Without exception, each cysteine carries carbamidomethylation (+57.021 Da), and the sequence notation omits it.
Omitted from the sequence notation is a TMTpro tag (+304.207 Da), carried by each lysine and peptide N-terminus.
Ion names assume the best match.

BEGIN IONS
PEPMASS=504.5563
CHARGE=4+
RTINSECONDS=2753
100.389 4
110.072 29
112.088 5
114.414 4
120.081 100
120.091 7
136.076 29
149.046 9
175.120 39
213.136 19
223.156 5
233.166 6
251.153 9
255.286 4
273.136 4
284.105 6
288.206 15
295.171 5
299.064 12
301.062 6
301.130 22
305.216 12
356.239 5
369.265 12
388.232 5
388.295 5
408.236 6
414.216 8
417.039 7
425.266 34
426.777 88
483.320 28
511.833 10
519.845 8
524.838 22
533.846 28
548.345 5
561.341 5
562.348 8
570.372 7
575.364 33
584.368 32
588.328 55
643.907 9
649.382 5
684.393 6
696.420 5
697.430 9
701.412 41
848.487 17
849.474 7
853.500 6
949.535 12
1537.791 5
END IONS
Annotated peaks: 175.12 -> y1, 288.21 -> y2, 425.27 -> y3, 213.14 -> y3 2+, 588.33 -> y4, 701.41 -> y5, 848.49 -> y6, 949.54 -> y7, 369.27 -> b1 2+, 426.78 -> b2 2+, 483.32 -> b3 2+, 533.85 -> b4 2+, 584.37 -> b5 2+, 408.24 -> y3-NH3, 684.39 -> y5-NH3, 524.84 -> b4-H2O 2+, 575.36 -> b5-H2O 2+, 649.38 -> b6-NH3 2+, 223.16 -> int. HL-CO, 251.15 -> int. HL, 273.14 -> int. YH-CO, 301.13 -> int. YH, 414.22 -> int. LYH, 110.07 -> Imm-H, 112.09 -> Imm-R-NH3, 120.08 -> Imm-F, 136.08 -> Imm-Y, 305.22 -> whole tag
Leading candidate: KDLTTFLYHLR
Match confidence: 99%
Theoretical neutral mass: 2014.1861 Da; Precursor mass error: +5.0 ppm; Bonds covered: 10 of 10; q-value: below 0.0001; Protein: Solute carrier family 12 member 5 (Slc12a5, Q91V14); Order not fixed by the main ion series: none

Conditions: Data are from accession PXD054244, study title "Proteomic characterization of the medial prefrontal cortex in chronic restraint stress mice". This one is from Mus musculus. Experimental condition: material: medial prefrontal cortex. The proteins underwent trypsin digestion. The data come from Orbitrap Fusion Lumos.